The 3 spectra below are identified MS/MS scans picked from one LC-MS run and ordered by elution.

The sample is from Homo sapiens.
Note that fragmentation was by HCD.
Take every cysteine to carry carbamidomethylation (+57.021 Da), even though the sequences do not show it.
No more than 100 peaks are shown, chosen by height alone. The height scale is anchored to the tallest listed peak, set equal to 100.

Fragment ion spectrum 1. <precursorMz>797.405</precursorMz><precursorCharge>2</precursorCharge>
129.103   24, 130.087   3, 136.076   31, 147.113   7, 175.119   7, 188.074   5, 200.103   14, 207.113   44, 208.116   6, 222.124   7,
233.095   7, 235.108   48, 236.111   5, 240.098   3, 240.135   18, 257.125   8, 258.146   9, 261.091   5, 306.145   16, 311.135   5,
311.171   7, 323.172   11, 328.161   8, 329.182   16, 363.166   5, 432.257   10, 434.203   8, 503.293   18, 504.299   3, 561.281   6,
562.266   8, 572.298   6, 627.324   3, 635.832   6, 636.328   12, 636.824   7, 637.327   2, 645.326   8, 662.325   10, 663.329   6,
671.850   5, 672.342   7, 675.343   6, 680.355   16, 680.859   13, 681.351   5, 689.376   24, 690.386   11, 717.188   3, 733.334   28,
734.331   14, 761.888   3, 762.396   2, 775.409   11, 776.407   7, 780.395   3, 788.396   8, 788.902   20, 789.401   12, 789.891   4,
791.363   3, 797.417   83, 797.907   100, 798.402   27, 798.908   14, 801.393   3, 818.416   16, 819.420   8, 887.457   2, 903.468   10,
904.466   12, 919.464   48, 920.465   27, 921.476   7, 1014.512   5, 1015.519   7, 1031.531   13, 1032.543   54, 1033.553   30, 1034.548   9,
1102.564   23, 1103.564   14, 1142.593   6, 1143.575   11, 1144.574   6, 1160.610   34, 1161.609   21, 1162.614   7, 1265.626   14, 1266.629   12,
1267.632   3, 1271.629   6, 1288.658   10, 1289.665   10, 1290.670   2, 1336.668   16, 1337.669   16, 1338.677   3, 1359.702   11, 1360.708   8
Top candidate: EKAYAQQLTEWAR, 99%
PTMs: none
Molecular formula: C71H108N20O22
Calculated mass: 1592.7947 Da
Measured neutral mass: 1592.795 Da
Labelled peaks: 136.076 [imm. Y]; 1102.564 [y9+]; 240.135 [b2-H2O+]; 329.182 [b3+]; 1336.668 [y11+]; 1337.669 [y11+ isotope]; 306.145 [int. AYA]; 1265.626 [y10+]; 1103.564 [y9+ isotope]; 1031.531 [y8+]; 1266.629 [y10+ isotope]; 904.466 [y7+ isotope]; 775.409 [y6+]; 903.468 [y7+]; 662.325 [y5+]; 258.146 [b2+]; 328.161 [int. AQQ]; 434.203 [int. AYAQ]; 788.396 [parent-H2O++]; 311.171 [b3-H2O+]; 1015.519 [b9-H2O+]; 776.407 [y6+ isotope]; 175.119 [y1+]; 561.281 [y4+]; 663.329 [y5+ isotope]; 363.166 [int. YAQ]; 1338.677 [y11+ 2nd isotope]; 1267.632 [y10+ 2nd isotope]; 801.393 [b7-H2O+]

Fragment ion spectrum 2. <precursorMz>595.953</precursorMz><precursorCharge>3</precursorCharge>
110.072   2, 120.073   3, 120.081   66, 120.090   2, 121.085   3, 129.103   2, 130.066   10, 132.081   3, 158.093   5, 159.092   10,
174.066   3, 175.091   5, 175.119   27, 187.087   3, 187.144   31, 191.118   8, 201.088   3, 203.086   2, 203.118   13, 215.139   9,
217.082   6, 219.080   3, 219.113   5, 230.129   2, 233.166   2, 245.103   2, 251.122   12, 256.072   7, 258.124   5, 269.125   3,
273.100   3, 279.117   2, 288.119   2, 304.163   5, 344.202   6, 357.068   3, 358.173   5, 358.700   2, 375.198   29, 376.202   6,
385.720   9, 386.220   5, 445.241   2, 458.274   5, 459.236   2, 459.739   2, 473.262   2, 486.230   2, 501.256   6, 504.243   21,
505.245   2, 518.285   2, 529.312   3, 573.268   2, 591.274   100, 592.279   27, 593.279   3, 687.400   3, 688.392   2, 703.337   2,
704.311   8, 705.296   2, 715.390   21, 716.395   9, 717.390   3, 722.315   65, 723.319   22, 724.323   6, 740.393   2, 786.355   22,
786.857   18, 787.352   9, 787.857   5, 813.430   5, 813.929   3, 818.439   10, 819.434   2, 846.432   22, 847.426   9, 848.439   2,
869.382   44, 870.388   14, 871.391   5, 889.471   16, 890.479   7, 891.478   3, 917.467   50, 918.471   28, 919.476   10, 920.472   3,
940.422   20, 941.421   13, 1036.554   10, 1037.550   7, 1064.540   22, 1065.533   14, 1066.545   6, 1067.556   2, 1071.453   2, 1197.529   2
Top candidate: TVEKAWMAFMSEAER, 90%
PTMs: none
Molecular formula: C78H120N20O24S2
Calculated mass: 1784.8226 Da
Measured neutral mass: 1784.837 Da
Labelled peaks: 591.274 [y5+]; 120.081 [imm. F]; 722.315 [y6+]; 917.467 [b8+]; 869.382 [y7+]; 375.198 [y3+]; 918.471 [b8+ isotope]; 592.279 [y5+ isotope]; 175.119 [y1+]; 723.319 [y6+ isotope]; 846.432 [b7+]; 1064.540 [b9+]; 504.243 [y4+]; 715.390 [b6+]; 940.422 [y8+]; 870.388 [y7+ isotope]; 941.421 [y8+ isotope]; 251.122 [int. FM-CO]; 919.476 [b8+ 2nd isotope]; 159.092 [imm. W]; 716.395 [b6+ isotope]; 704.311 [y6-H2O+]; 191.118 [int. AF-CO]; 376.202 [y3+ isotope]; 724.323 [y6+ 2nd isotope]; 217.082 [int. SE]; 358.173 [y3-NH3+]; 386.220 [int. KAW]; 175.091 [int. MA-CO]; 258.124 [int. AW]; 158.093 [y1-NH3+]; 871.391 [y7+ 2nd isotope]; 219.113 [int. AF]; 304.163 [y2+]; 201.088 [int. EA]; 593.279 [y5+ 2nd isotope]; 920.472 [b8+ 3rd isotope]; 121.085 [imm. F isotope]; 219.080 [int. MS]; 505.245 [y4+ isotope]; 459.236 [b8++]; 1071.453 [y9+]; 459.739 [b8++ isotope]; 203.086 [int. MA]; 573.268 [y5-H2O+]; 486.230 [y4-H2O+]; 705.296 [y6-NH3+]; 230.129 [int. AW-CO]; 288.119 [int. SEA]; 279.117 [int. FM]

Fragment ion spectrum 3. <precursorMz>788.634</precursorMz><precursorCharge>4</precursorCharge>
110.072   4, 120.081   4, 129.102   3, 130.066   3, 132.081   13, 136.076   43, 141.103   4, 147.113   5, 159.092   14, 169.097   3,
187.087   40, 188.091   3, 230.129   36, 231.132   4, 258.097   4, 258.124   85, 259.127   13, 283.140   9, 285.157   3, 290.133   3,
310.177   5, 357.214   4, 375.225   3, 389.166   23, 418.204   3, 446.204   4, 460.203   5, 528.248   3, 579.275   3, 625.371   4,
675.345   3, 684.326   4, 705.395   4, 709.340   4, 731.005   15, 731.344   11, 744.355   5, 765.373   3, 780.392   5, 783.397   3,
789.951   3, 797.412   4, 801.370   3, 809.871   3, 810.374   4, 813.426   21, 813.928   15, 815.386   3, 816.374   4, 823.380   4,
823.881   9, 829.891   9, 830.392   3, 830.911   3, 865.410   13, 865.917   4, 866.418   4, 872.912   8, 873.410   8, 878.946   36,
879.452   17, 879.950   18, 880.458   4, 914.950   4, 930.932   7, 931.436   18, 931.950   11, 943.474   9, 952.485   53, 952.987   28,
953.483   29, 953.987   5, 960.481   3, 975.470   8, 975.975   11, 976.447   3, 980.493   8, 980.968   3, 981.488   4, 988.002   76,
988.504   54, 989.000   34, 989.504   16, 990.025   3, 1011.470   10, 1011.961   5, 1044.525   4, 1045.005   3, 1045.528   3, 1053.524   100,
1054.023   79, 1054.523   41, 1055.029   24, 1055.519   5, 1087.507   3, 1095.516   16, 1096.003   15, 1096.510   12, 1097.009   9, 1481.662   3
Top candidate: (-17.03)-QYGTVEKAWMAFMSEAERVSELHLEVK, 90%
PTMs: cyclisation to pyroglutamate on the N-terminus
Molecular formula: C141H215N35O43S2
Calculated mass: 3150.5154 Da
Measured neutral mass: 3150.507 Da
Labelled peaks: 1053.524 [y18++]; 258.124 [int. AW]; 1054.023 [y18++ isotope]; 988.002 [y17++]; 988.504 [y17++ isotope]; 952.485 [y16++]; 136.076 [imm. Y]; 1054.523 [y18++ 2nd isotope]; 230.129 [int. AW-CO]; 878.946 [y15++]; 989.000 [y17++ 2nd isotope]; 953.483 [y16++ 2nd isotope]; 952.987 [y16++ isotope]; 1055.029 [y18++ 3rd isotope]; 389.166 [int. AWM]; 813.426 [y14++]; 879.950 [y15++ 2nd isotope]; 879.452 [y15++ isotope]; 989.504 [y17++ 3rd isotope]; 813.928 [y14++ isotope]; 159.092 [imm. W]; 259.127 [int. AW isotope]; 943.474 [y16-H2O++]; 460.203 [int. AWMA]; 953.987 [y16++ 3rd isotope]; 147.113 [y1+]; 110.072 [imm. H]; 1044.525 [y18-H2O++]; 231.132 [int. AW-CO isotope]; 120.081 [imm. F]; 880.458 [y15++ 3rd isotope]; 357.214 [y3-H2O+]; 705.395 [y12++]; 625.371 [y5+]; 1045.005 [y18-NH3++]; 129.102 [y1-H2O+]; 375.225 [y3+]